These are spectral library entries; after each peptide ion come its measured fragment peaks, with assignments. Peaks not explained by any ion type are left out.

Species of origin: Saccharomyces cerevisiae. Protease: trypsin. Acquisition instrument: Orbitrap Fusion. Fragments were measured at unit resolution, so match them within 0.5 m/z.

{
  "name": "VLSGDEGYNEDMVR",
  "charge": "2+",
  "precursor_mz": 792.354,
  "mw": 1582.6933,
  "peaks": [[405.2, 15, "y3+"], [472.3, 13, "b5+"], [520.2, 30, "y4+"], [601.3, 17, "b6+"], [640.3, 17, "b7-H2O+"], [649.4, 32, "y5+"], [658.4, 16, "b7+"], [686.3, 43, "y12++"], [743.0, 54, "y13++"], [763.5, 74, "y6+"], [783.3, 100, "parent-H2O++"], [821.4, 16, "b8+"], [926.4, 25, "y7+"], [927.6, 14, "y7+ M+1"], [983.5, 87, "y8+"], [984.5, 39, "y8+ M+1"], [1112.6, 33, "y9+"], [1113.6, 19, "y9+ M+1"], [1179.6, 16, "b11+"], [1284.6, 20, "y11+"], [1285.5, 16, "y11+ M+1"], [1371.6, 44, "y12+"], [1372.7, 24, "y12+ M+1"]]
}
Match probability: 0.99

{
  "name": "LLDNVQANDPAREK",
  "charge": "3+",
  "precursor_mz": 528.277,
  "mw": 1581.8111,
  "peaks": [[199.2, 14, "a2+"], [227.2, 9, "b2+"], [342.2, 3, "b3+"], [456.3, 2, "b4+"], [515.0, 8, "y9++"], [564.4, 2, "y10++"], [600.4, 3, "y5+"], [621.6, 6, "y11++"], [679.1, 100, "y12++"], [735.6, 15, "y13++"]]
}
Match probability: 0.99